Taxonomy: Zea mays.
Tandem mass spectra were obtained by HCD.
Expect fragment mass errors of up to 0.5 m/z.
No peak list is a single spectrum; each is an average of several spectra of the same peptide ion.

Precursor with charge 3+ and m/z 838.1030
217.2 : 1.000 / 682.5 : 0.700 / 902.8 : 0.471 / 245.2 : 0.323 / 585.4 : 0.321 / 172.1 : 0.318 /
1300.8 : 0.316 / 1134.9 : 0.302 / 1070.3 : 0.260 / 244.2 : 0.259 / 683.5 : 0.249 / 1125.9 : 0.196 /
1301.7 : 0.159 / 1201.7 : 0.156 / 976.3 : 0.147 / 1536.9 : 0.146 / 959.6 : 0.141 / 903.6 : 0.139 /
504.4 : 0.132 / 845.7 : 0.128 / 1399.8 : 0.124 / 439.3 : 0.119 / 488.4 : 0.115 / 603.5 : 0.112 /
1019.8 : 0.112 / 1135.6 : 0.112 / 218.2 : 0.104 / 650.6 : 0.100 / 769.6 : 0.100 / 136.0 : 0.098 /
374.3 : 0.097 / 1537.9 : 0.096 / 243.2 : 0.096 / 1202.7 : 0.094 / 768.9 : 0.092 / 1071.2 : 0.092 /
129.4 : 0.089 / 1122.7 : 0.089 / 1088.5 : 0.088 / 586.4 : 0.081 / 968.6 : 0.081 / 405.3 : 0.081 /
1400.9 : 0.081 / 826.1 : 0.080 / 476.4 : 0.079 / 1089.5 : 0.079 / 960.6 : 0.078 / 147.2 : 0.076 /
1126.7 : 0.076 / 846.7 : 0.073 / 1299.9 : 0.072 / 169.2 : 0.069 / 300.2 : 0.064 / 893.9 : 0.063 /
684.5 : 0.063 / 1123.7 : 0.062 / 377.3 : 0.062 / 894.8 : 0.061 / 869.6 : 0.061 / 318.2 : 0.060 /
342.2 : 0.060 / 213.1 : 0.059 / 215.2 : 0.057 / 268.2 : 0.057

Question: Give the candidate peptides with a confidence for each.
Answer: MLETSFPGIHVVLENYPPPFPK
Certainty: firm, 99%

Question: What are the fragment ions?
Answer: 217.2 -> a2; 682.5 -> y6; 902.8 -> y16(2+); 245.2 -> b2; 585.4 -> y5; 1300.8 -> y11; 1134.9 -> y20(2+); 1070.3 -> y19(2+); 244.2 -> y2; 683.5 -> y6 M+1; 1301.7 -> y11 M+1; 1201.7 -> y10; 976.3 -> y17(2+); 1536.9 -> y13; 959.6 -> y8; 845.7 -> y7 or y15-17(2+); 1399.8 -> y12; 488.4 -> y4; 1019.8 -> y18(2+); 136.0 -> Imm-Y; 374.3 -> b3; 1537.9 -> y13 M+1; 1202.7 -> y10 M+1; 1088.5 -> y9; 586.4 -> y5 M+1; 1400.9 -> y12 M+1; 960.6 -> y8 M+1; 147.2 -> y1

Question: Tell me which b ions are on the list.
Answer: b2 and b3.

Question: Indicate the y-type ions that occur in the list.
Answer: y1, y2, y4, y5, y6, y8, y9, y10, y11, y12, y13, y16, y17, y18, y19 and y20.